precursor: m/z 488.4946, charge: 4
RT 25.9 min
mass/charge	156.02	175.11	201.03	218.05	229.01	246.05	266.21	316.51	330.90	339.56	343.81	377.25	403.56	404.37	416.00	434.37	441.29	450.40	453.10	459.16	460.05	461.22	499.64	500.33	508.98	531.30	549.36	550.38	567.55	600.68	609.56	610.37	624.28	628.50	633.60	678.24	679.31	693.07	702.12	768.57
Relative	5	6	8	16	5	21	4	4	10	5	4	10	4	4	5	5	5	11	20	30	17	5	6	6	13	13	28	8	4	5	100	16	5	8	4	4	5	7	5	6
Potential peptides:
- ELLIGNEKVSSGHATTTR with a calcium ion in place of two protons (+37.947 Da); the site is not settled (40%)
Observed mass: 1949.949 Da
Fragment annotation:
175.11 y1 +R
377.25 y3 +TT
549.36 y5 +AT
343.81 y6 2+ +H
459.16 y9 2+ +SSG
678.24 b6
633.60 b12 2+
702.12 b13 2+ +H
531.30 y5-H2O
450.40 y9-H2O 2+
508.98 y10 2+ or b9-H2O 2+
550.38 y5 isotope

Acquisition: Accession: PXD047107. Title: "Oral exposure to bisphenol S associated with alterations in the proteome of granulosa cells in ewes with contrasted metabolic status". Species of origin: Ovis aries. Sample details: strain: Ile-de-France; material: granulosa cells from preovulatory follicles; fraction: gel band 1. The digest was prepared with trypsin. What were the spectra measured on? LTQ Orbitrap Velos. Low-resolution MS/MS; allow 0.5 m/z on fragment masses.